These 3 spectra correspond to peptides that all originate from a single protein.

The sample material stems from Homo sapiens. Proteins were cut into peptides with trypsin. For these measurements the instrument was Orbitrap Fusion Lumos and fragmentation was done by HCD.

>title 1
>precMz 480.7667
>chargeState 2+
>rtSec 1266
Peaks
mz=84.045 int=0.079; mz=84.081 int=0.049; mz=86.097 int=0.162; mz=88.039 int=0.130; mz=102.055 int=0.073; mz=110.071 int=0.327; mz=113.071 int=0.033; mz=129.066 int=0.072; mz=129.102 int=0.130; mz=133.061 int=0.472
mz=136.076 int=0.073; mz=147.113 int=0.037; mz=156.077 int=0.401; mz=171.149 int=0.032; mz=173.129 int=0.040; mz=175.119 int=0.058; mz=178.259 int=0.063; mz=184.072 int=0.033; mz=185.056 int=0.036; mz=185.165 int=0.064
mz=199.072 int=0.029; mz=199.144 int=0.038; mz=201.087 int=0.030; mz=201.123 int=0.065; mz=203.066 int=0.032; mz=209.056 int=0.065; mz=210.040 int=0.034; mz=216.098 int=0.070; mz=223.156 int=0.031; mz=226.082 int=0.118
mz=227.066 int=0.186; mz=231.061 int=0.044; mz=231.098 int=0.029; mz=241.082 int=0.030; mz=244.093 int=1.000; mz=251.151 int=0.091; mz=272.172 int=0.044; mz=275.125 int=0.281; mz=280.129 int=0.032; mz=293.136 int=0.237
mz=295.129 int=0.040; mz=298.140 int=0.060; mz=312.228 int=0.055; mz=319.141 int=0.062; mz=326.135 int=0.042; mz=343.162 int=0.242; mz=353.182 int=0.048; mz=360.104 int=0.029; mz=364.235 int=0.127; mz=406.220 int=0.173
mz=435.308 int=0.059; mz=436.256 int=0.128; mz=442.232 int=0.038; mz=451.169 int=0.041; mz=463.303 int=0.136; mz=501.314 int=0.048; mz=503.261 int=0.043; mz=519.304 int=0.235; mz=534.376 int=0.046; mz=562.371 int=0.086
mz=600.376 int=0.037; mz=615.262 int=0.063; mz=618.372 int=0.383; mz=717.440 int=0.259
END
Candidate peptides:
* DQVVILHH 0.99
Peak labels:
84.05: imm Q-NH3
86.10: imm L/I
88.04: a1
110.07: imm H
156.08: y1
171.15: int. VV-CO
199.14: int. VV
216.10: a2
223.16: int. LH-CO
226.08: b2-H2O
227.07: b2-NH3
244.09: b2
251.15: int. LH
275.13: y2-H2O
293.14: y2
312.23: int. VVI
326.14: b3-NH3
343.16: b3
364.24: int. ILH
406.22: y3
442.23: b4
463.30: int. VILH
519.30: y4
618.37: y5
717.44: y6

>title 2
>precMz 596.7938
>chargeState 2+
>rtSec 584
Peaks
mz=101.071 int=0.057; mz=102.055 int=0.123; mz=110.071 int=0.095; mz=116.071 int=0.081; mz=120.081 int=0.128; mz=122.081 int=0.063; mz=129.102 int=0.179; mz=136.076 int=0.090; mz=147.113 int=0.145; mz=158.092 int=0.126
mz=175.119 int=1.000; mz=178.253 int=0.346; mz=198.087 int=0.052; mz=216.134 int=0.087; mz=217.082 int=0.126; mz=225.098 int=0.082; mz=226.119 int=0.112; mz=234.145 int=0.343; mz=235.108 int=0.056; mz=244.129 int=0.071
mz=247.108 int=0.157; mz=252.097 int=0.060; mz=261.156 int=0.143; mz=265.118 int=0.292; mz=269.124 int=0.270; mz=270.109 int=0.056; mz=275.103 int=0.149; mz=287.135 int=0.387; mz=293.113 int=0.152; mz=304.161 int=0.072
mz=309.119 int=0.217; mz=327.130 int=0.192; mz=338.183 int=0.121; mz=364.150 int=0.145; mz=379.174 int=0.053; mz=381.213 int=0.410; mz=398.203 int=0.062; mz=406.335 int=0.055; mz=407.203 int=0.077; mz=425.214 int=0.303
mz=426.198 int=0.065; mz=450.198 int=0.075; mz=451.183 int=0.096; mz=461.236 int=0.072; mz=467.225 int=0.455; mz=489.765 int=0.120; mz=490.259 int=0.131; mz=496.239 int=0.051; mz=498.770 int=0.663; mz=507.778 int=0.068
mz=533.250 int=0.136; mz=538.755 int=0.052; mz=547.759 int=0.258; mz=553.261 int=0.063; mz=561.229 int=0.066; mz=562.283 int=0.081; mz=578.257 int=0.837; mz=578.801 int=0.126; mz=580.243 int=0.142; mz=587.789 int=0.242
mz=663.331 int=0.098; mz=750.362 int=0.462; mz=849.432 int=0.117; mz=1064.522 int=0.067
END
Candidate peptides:
* QSQVSTTAENK 0.99
Peak labels:
101.07: a1
102.06: imm E
129.10: y1-H2O
147.11: y1
198.09: b2-H2O
244.13: y2-NH3
261.16: y2
327.13: b3-NH3
426.20: b4-NH3
461.24: y4
562.28: y5
587.79: precursor-H2O^2
663.33: y6
750.36: y7
849.43: y8
1064.52: y10

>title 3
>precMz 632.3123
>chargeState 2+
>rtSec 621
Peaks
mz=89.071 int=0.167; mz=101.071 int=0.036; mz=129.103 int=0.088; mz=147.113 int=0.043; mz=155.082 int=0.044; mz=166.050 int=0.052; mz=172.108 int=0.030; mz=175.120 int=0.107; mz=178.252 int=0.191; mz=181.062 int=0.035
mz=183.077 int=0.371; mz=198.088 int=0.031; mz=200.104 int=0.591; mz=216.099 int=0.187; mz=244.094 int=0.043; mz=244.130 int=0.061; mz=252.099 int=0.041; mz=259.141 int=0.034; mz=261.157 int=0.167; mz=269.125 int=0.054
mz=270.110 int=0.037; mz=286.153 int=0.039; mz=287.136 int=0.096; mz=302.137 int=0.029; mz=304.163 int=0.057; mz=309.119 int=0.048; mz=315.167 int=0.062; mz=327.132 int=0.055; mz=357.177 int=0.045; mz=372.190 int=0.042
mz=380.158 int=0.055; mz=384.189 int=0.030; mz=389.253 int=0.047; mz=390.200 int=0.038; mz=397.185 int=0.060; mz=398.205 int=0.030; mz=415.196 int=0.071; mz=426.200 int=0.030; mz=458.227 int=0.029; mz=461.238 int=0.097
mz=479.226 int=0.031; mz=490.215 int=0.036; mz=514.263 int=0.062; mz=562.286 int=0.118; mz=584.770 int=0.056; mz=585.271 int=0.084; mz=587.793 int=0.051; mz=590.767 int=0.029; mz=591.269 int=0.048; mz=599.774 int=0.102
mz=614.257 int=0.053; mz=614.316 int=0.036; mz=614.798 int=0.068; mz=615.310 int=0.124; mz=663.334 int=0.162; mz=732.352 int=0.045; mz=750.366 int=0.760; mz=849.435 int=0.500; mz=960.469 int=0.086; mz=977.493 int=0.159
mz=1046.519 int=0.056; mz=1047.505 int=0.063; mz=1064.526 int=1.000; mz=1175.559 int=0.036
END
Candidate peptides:
* AQSQVSTTAENK 0.99
Peak labels:
101.07: imm Q
129.10: y1-H2O
147.11: y1
172.11: a2
183.08: b2-NH3
198.09: int. QS-H2O
200.10: b2
216.10: int. QS
244.09: int. EN
244.13: y2-NH3
259.14: a3
261.16: y2
269.13: b3-H2O
270.11: b3-NH3
287.14: b3
302.14: int. TAE
315.17: int. SQV
372.19: y3-H2O
390.20: y3
397.19: b4-H2O
415.20: b4
461.24: y4
514.26: b5
562.29: y5
587.79: y11-H2O^2
663.33: y6
732.35: y7-H2O
750.37: y7
849.44: y8
960.47: y9-NH3
977.49: y9
1046.52: y10-H2O
1047.51: y10-NH3
1064.53: y10
1175.56: y11-NH3

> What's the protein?
RNA cytidine acetyltransferase (NAT10, Q9H0A0).

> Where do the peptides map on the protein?
DQVVILHH (35-42), AQSQVSTTAENK (436-447), QSQVSTTAENK (437-447).

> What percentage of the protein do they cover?
Coverage 2% (20/1025 residues).